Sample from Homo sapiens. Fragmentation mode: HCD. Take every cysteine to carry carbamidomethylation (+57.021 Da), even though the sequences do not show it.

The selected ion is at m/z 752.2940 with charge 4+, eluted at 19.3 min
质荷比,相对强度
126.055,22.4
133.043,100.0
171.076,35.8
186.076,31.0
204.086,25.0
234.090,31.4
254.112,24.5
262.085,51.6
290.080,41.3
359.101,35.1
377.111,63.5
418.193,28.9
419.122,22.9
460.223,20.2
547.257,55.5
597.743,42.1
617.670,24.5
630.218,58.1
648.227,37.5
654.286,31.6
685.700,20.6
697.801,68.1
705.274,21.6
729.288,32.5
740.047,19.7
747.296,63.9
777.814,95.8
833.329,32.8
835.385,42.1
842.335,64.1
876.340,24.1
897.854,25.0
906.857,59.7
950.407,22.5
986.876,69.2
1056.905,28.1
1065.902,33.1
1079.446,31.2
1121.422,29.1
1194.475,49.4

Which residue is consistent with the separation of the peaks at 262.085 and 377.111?
A gap of 115.026 fits aspartate (D), residue mass 115.027.

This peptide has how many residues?
Its length is 26 residues.

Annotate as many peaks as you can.
460.223 [y4]; 547.257 [y5 +S]; 835.385 [y7 +CK]; 418.193 [y7(2+)]; 950.407 [y8 +D]; 1079.446 [y9 +E]; 1194.475 [y10 +D]; 597.743 [y10(2+)]; 654.286 [y11(2+) +I]; 697.801 [y12(2+) +S]; 777.814 [y13(2+) +C]; 842.335 [y14(2+) +E]; 906.857 [y15(2+) +E]; 986.876 [y16(2+) +C]; 1065.902 [y18(2+) +GT]; 262.085 [b2 +CT]; 377.111 [b3 +D]; 648.227 [b6 +PSS]; 747.296 [b7 +V]; 876.340 [b8 +E]; 833.329 [y14-H2O(2+)]; 897.854 [y15-H2O(2+)]; 1056.905 [y18-H2O(2+)]; 1121.422 [y19-H2O(2+)]; 359.101 [b3-H2O]; 630.218 [b6-H2O]; 729.288 [b7-H2O]; 133.043 [a1]; 234.090 [a2]; 290.080 [internal-CE]; 419.122 [internal-CEE]

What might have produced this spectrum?
CTDPSSVEGTCEECSIDEDCKSNNGR 99%

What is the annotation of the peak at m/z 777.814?
At m/z 777.814: y13(2+), corresponding to the last 13 residues (CSIDEDCKSNNGR), charge 2+.

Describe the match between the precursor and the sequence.
Calculation gives m/z 752.2918, hence an error of +3.0 ppm.

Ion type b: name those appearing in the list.
b2, b3, b6, b7 and b8.

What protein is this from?
Uromodulin (UMOD, P07911), residues 287 to 312.